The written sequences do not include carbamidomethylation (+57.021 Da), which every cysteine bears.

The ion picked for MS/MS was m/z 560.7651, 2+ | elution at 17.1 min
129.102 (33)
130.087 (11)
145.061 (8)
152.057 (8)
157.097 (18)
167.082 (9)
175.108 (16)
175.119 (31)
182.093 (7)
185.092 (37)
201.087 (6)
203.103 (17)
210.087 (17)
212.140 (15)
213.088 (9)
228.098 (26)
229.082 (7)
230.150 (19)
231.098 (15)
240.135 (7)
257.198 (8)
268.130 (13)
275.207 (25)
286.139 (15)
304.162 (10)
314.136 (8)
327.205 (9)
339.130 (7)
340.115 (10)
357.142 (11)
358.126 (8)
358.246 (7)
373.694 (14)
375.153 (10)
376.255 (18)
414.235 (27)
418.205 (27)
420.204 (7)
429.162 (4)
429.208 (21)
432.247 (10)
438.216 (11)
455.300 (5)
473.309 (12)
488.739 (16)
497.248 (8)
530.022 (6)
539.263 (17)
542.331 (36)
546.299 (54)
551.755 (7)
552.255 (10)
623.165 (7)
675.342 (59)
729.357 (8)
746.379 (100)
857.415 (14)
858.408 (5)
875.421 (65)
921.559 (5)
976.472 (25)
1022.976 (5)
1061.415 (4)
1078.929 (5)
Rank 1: (carb)-TTEAEKNER, probability 0.99
Formula: C43H73N15O20
Theoretical neutral mass: 1119.5156 Da
Precursor mass error: +0.0 ppm
Backbone bonds with an ion: 8 of 8
Organism: Homo sapiens
Residues the ladder does not order: none
Ions assigned:
129.102 (33) = ?
130.087 (11) = ?
145.061 (8) = b1+
152.057 (8) = ?
157.097 (18) = ?
167.082 (9) = ?
175.108 (16) = ?
175.119 (31) = y1+
182.093 (7) = ?
185.092 (37) = ?
201.087 (6) = internal EA
203.103 (17) = internal TE-CO
210.087 (17) = ?
212.140 (15) = ?
213.088 (9) = internal TE-H2O
228.098 (26) = b2-H2O+
229.082 (7) = ?
230.150 (19) = ?
231.098 (15) = internal TE
240.135 (7) = ?
257.198 (8) = ?
268.130 (13) = ?
275.207 (25) = ?
286.139 (15) = ?
304.162 (10) = y2+
314.136 (8) = ?
327.205 (9) = ?
339.130 (7) = ?
340.115 (10) = ?
357.142 (11) = b3-H2O+
358.126 (8) = ?
358.246 (7) = ?
373.694 (14) = y6++
375.153 (10) = b3+
376.255 (18) = ?
414.235 (27) = ?
418.205 (27) = y3+
420.204 (7) = ?
429.162 (4) = ?
429.208 (21) = y7-H2O++
432.247 (10) = ?
438.216 (11) = y7++
455.300 (5) = ?
473.309 (12) = ?
488.739 (16) = y8++
497.248 (8) = ?
530.022 (6) = ?
539.263 (17) = ?
542.331 (36) = ?
546.299 (54) = y4+
551.755 (7) = precursor-H2O++
552.255 (10) = precursor-NH3++
623.165 (7) = ?
675.342 (59) = y5+
729.357 (8) = y6-NH3+
746.379 (100) = y6+
857.415 (14) = y7-H2O+
858.408 (5) = ?
875.421 (65) = y7+
921.559 (5) = ?
976.472 (25) = y8+
1022.976 (5) = ?
1061.415 (4) = ?
1078.929 (5) = ?

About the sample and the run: Sample from Homo sapiens. The sample: clinical group: histologically normal; time: fetal; material: heart; extract: basic reversed-phase peptide fractionation; method: basic reversed-phase fractionation, LTQ Orbitrap Elite; fraction: 21. For digestion, trypsin was used. Fragmented using HCD.